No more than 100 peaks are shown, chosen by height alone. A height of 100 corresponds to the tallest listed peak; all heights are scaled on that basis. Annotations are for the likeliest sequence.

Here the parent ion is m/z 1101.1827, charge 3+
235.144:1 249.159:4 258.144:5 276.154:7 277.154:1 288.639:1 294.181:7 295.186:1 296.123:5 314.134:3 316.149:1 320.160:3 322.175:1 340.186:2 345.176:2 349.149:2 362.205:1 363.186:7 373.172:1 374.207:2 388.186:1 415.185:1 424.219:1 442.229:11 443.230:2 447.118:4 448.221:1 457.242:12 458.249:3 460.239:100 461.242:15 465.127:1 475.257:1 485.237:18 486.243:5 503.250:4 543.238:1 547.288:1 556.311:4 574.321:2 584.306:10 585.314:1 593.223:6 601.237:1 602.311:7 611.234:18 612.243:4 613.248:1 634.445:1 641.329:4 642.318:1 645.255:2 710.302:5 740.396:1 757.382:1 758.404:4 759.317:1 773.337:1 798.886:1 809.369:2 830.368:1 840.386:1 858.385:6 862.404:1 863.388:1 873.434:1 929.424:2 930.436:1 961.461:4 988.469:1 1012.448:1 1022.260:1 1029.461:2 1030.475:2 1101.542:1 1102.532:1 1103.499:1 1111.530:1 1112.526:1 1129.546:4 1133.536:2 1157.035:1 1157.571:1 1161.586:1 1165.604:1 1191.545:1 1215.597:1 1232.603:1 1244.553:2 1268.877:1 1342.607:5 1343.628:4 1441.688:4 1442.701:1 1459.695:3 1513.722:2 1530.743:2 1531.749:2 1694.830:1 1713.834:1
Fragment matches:
276.154	y2 +EK
363.186	y3 +S
460.239	y4 +P
611.234	y5 +C(triox)
710.302	y6 +V
809.369	y7 +V
1029.461	y9 +GY
340.186	b3 +EPL
503.250	b4 +Y
602.311	b5 +V
758.404	b7 +GV
873.434	b8 +D
988.469	b9 +D
1103.499	b10 +D
1459.695	b13 +KEV
1530.743	b14 +A
1513.722	b28++
258.144	y2-H2O
345.176	y3-H2O
442.229	y4-H2O
593.223	y5-H2O
1012.448	y9-NH3
322.175	b3-H2O
485.237	b4-H2O
584.306	b5-H2O
641.329	b6-H2O
740.396	b7-H2O
1342.607	b12-H2O
1441.688	b13-H2O
1713.834	b16-NH3
1157.035	b22-NH3++
475.257	a4
574.321	a5
249.159	int(LY-CO)
277.154	int(LY)
296.123	int(PSE-H2O)
314.134	int(PSE)
316.149	int(TVD)
320.160	int(YVG)
349.149	int(QGY)
362.205	int(YVV)
373.172	int(DKE)
374.207	int(PLY)
415.185	int(DGLE)
448.221	int(QGYV)
465.127	int(C(triox)PSE)
443.230	y4-H2O 13C
461.242	y4 13C
486.243	b4-H2O 13C
585.314	b5-H2O 13C
1442.701	b13-H2O 13C
1531.749	b14 13C
Best match: EPLYVGVDDDKEVATVDGLEQGYVVC(triox)PSEK
Probability: 90%
Formula: C142H221N33O55S
Monoisotopic mass: 3300.5231 Da
Mass error: +0.9 ppm
Share of listed intensity explained: 75%
Bonds covered: 16 of 29
Source protein: ATP-dependent RNA helicase DDX18 (Ddx18, Q8K363)
Protein positions: 372-401
Measured neutral mass: 3300.526 Da
Stretches of unproven order: E1-L3, G6-V7, K11-V13, T15-Q21, G22-Y23, E29-K30

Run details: Biological source: Mus musculus. Anti-Anks3 immunoprecipitation with Protein G magnetic beads; SDS-PAGE, 75 kDa band excised, in-gel reduction, alkylation and trypsin digestion; nanoACQUITY C18 nanoLC, Orbitrap HCD MS/MS, label-free quantitation, triplicate injections. Sample conditions: strain: Pkd1 flox/flox; Pax8rtTA; TetOCre; material: primary kidney cell culture; extract: anti-Anks3 immunoprecipitate, 75 kDa gel band. The digest was prepared with trypsin. The spectra were recorded on Q Exactive Plus.